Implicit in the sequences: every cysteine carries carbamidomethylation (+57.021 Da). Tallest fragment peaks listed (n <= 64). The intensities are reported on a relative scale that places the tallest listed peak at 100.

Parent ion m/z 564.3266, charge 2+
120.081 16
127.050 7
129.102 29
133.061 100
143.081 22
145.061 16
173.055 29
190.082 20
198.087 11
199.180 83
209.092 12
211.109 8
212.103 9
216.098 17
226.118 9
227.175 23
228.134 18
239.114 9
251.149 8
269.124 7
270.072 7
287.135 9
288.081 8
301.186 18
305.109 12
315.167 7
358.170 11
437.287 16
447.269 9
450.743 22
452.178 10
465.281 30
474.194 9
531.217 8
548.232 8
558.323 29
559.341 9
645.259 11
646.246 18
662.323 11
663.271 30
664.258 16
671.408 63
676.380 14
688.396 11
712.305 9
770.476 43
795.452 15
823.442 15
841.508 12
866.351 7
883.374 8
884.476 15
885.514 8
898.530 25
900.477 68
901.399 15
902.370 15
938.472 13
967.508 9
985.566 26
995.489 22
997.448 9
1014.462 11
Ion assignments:
mz,ion
671.408,y7
770.476,y8
558.323,y6
129.102,y1-H2O
985.566,y11
898.530,y10
143.081,b2
228.134,internal-GAV
301.186,y3
216.098,internal-ASG
884.476,b11
841.508,y9
198.087,internal-ASG-H2O
358.170,b5
287.135,b4
212.103,b3-H2O
315.167,internal-SGAV
269.124,b4-H2O
Top hit: AASGAVLSAVGPK
ID confidence: 0.99
Other contenders: none in contention
Error: +3.6 ppm | Matched intensity: 31% | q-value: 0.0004 | Measured neutral mass: 1126.639 Da

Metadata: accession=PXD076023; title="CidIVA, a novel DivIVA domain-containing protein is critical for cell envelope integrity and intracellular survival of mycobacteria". Sample details: organism: Mycobacterium smegmatis; material: cell lysate immunoprecipitate; treatment: anti-FLAG pull-down; time: 12 h growth. Cleaved with trypsin. Fragment spectra were generated by HCD and measured on orbitrap.